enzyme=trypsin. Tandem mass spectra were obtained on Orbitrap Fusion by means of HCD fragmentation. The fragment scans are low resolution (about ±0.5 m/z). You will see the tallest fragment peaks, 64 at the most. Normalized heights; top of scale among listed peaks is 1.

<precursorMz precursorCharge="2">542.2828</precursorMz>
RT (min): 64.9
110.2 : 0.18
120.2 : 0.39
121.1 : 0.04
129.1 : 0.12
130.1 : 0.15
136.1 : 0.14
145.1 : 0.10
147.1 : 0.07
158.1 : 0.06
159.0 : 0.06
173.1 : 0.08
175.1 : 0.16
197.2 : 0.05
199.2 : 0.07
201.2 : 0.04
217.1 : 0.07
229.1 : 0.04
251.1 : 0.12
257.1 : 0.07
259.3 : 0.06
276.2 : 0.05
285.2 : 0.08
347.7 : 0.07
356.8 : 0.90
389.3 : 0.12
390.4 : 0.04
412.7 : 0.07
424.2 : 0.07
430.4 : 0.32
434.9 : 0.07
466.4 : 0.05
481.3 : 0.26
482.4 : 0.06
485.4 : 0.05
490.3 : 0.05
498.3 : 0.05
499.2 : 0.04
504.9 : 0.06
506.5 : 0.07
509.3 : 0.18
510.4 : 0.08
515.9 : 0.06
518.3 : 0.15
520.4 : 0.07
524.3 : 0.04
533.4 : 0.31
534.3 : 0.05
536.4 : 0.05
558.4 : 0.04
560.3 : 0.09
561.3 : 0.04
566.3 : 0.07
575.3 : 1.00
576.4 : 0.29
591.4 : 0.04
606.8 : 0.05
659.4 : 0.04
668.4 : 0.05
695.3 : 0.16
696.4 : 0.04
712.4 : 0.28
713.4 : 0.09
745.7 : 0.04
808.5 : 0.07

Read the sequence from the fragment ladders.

In neutral form, the 2+ precursor at m/z 542.2828 has a mass of 1082.551 Da.

Here is the y series, read from the C-terminus and starting from water plus a proton (19.018):
y1 175.1: +156.1 = R
y2 276.2: +101.1 = T
y3 389.3: +113.1 = L/I
y4 518.3: +129.0 = E
y5 575.3: +57.0 = G
y6 712.4: +137.1 = H
Last y ion to whole peptide (MH+): 371.2 = a stretch that the mass alone does not identify

The b series is read from the N-terminus and starts from a proton (1.007):
b 509.3: +508.3 = a stretch that the mass alone does not identify
b 566.3: +57.0 = G
b 695.3: +129.0 = E
b 808.5: +113.2 = L/I
Between the last b ion and the whole peptide (MH+ - H2O): 257.0 = possibly A + W, or E + K/Q, or R + T (order not shown)

The steps fix <371.2>HGELTR, where a mass stands for residues that they leave open. L = Leu or Ile.

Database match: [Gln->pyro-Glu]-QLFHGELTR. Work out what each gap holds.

Gap 371.2 -> [Gln->pyro-Glu]-QLF (371.185)
Whole peptide: calculated 1082.551 Da, measured 1082.551.

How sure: almost certain, 99%
Matched peaks:
- 110.2: imm. H
- 120.2: imm. F
- 158.1: y1-NH3
- 175.1: y1
- 197.2: a2
- 259.3: y2-NH3
- 276.2: y2
- 356.8: y6++
- 389.3: y3
- 390.4: y3 isotope
- 430.4: y7++
- 481.3: a4
- 509.3: b4
- 510.4: b4 isotope
- 518.3: y4
- 533.4: prec-H2O++
- 558.4: y5-NH3
- 566.3: b5
- 575.3: y5
- 576.4: y5 isotope
- 695.3: b6
- 696.4: b6 isotope
- 712.4: y6
- 713.4: y6 isotope
- 808.5: b7